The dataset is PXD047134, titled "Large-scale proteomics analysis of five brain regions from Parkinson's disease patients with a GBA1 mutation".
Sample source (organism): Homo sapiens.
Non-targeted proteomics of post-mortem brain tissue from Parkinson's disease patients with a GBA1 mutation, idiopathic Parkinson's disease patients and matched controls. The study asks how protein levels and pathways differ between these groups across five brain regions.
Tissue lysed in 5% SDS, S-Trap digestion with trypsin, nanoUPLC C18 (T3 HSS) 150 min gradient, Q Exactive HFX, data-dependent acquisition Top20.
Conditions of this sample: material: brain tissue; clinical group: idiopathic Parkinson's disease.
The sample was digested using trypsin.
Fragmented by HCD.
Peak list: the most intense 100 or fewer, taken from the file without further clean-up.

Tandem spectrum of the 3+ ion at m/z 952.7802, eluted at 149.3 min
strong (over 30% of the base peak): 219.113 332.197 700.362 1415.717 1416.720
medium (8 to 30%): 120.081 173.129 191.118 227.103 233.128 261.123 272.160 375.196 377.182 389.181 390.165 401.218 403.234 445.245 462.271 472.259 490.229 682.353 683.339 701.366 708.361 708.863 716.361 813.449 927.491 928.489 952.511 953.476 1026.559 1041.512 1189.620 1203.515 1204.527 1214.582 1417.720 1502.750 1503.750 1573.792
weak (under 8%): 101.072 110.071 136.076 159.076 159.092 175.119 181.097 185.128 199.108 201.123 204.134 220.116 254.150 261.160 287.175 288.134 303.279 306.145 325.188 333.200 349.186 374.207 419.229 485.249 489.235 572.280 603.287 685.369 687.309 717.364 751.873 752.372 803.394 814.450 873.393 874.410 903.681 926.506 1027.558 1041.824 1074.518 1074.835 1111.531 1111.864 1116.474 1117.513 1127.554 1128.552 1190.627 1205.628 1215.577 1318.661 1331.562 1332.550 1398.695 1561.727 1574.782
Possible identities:
1. SALYHIAQNESPTLQSNEWSDYFR | 90%
PTMs: none
Chemical formula: C127H182N34O42
Explained intensity: 12%
Organism: Homo sapiens
Termini: one end was not made by the enzyme
Labelled peaks: 120.081 (immonium F), 1203.515 (y9), 272.160 (b3), 1214.582 (b11), 1204.527 (y9+i), 873.393 (y6), 136.076 (immonium Y), 687.309 (y5), 110.071 (immonium H), 159.092 (immonium W), 159.076 (b2), 1331.562 (y10), 1215.577 (b11+i), 572.280 (b5), 175.119 (y1), 1116.474 (y8), 485.249 (y3), 685.369 (b6), 254.150 (b3-18), 101.072 (immonium Q), 1127.554 (b10), 1128.552 (b10+i)